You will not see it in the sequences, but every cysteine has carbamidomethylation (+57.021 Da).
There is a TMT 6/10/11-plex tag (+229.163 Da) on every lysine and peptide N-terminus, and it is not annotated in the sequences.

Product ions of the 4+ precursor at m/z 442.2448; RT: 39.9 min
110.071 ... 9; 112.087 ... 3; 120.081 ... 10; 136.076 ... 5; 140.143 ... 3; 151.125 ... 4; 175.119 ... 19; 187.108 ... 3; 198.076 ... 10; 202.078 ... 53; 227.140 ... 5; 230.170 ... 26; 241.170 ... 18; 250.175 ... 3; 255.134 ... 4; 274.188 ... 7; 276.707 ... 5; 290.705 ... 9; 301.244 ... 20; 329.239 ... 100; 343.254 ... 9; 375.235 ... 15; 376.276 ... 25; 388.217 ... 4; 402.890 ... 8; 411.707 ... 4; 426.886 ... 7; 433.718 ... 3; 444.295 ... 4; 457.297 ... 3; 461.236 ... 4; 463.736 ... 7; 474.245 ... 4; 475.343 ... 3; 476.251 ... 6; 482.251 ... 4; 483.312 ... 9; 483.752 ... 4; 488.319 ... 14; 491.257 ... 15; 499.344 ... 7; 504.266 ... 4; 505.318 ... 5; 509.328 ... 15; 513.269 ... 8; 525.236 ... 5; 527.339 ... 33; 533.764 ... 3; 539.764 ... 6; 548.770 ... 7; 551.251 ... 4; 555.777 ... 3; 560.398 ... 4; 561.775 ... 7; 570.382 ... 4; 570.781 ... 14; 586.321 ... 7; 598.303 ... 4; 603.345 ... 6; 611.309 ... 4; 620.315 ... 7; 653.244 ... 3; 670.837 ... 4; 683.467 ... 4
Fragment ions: {"y1 +R": 175.119, "y2 +V": 274.188, "y3 +T": 375.235, "y4 +L": 488.319, "y8++": 463.736, "y9++ +V": 513.269, "y10++ +D": 570.781, "y11++ +V": 620.315, "y12++ +T": 670.837, "b1 +V": 329.239, "b3 +PT": 527.339, "y7-NH3++": 411.707, "y9-H2O++": 504.266, "y10-H2O++": 561.775, "y11-H2O++": 611.309, "b3-H2O": 509.328, "a1": 301.244, "a3": 499.344, "internal VS": 187.108, "imm. R-NH3": 112.087, "whole tag": 230.170}
Sequence: VPTVDVSVVDLTVR with a calcium ion in place of two protons (+37.947 Da) (unlocalised), good
Neutral mass: 1764.950 Da

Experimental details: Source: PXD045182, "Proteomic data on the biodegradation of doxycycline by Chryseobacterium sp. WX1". Sample: Chryseobacterium sp. P567. Recorded for this sample: strain: WX1; material: cells; time: 24 h; medium: doxycycline degradation medium. Digestion of the proteins employed trypsin. Instrument: Orbitrap Exploris 480; fragmentation: HCD.